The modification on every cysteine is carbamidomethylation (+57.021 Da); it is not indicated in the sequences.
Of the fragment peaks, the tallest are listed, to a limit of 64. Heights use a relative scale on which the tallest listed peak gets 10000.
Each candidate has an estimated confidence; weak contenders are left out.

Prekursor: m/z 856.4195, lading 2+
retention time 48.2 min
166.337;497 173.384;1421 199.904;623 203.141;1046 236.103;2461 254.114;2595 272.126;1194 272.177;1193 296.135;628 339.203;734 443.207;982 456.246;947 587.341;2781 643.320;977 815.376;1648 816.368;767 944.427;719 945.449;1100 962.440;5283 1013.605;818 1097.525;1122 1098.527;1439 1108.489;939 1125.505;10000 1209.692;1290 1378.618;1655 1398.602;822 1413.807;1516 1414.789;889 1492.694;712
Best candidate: ASHFSIGDFYPSSLAL
Confidence in the match: 90%
Mods: none
Calculated monoisotopic mass: 1710.8253 Da
From protein: Multiple sugar-binding protein (msmE, A0A0D8FU92)
Species: Ferrimicrobium acidiphilum
Measured neutral mass: 1710.824 Da
Termini: one end was not made by the enzyme
Residues whose order the peaks leave open: A1-H3, S5-I6, G7-D8, P11-L14, A15-L16
Peak identities:
y2 203.141
internal PSS-H2O 254.114
internal PSS 272.126
b3 296.135
b4 443.207
internal PSSLA 456.246
y6 587.341
b6 643.320
b8 815.376
b9-H2O 944.427
b9 962.440
b10 1125.505
b13-H2O 1378.618

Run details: Sampled organism(s): Ferrimicrobium acidiphilum DSM 19497. Recorded for this sample: strain: DSM 19497; material: cells. Protease for the digest: trypsin. Measured on Orbitrap Fusion (HCD).